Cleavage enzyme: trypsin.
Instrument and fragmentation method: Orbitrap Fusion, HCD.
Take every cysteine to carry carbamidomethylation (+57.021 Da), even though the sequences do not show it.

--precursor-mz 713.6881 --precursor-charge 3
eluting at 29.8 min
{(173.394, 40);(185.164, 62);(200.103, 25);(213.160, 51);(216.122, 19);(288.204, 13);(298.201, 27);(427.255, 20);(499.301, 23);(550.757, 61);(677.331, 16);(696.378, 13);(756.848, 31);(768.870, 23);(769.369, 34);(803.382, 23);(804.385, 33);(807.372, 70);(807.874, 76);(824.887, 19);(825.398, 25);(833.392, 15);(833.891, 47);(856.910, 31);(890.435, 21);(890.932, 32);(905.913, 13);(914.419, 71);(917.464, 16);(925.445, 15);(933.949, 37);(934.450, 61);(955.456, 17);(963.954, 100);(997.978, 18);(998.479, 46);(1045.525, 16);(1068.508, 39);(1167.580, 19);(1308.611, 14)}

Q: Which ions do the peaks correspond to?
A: {"y2": 288.204, "y6": 696.378, "y9": 1068.508, "y10": 1167.580, "y13²⁺": 756.848, "y14²⁺": 807.372, "y15²⁺": 856.910, "y16²⁺": 914.419, "y17²⁺": 963.954, "b2": 213.160, "b4": 427.255, "y16-NH3²⁺": 905.913, "b9-NH3": 955.456, "a2": 185.164, "y14²⁺ isotope": 807.874}

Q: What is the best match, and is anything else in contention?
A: LVVDVTCNAVNEEHAAELR
Match confidence: confident, 99%

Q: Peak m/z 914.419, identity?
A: The ion y16²⁺ accounts for m/z 914.419: the last 16 residues (DVTCNAVNEEHAAELR), charge 2+.

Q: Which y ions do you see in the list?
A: y2, y6, y9, y10, y13, y14, y15, y16 and y17.

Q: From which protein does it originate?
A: NAD-dependent malic enzyme (FEAC_08740, A0A0D8FVY8), residues 49 to 67.

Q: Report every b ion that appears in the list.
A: b2 and b4.